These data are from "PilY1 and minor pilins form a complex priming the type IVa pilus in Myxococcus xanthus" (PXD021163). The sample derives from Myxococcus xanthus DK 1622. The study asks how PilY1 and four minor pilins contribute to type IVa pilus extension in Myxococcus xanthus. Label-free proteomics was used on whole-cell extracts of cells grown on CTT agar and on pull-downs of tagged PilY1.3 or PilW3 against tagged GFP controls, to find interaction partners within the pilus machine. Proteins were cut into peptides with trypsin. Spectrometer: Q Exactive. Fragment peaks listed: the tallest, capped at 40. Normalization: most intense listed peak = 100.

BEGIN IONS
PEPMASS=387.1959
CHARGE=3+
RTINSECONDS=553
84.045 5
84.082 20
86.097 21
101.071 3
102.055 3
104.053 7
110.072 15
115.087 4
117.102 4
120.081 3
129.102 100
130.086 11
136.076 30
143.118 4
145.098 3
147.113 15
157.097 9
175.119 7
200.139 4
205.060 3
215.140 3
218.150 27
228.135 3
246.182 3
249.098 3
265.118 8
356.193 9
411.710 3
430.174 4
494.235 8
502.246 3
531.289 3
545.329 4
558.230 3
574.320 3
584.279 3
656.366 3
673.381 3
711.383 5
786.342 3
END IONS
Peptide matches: {"GVYEHQIDAK": "99%"}
Modified residues: none | Calculated monoisotopic mass: 1158.5669 Da | Precursor mass error: -0.9 ppm | Protein match: Transcriptional regulator MraZ (mraZ, Q1D0S0) | Location: 4-13 | Organism: Myxococcus xanthus | Neutral mass: 1158.566 Da | Residues the ladder does not order: G1-V2, Y3-E4, Q6-D8
Identified fragments:
imm(E-H2O)	84.045
imm(K-NH3)	84.082
imm(L/I)	86.097
imm(Q)	101.071
imm(E)	102.055
imm(H)	110.072
a2	129.102
y1-NH3	130.086
imm(Y)	136.076
y1	147.113
b2	157.097
y2-H2O	200.139
y2	218.150
y6²⁺	356.193
y7-H2O²⁺	411.710
int. YEH	430.174
int. HQID	494.235
y8²⁺	502.246
int. YEHQ	558.230
y5	574.320
y6	711.383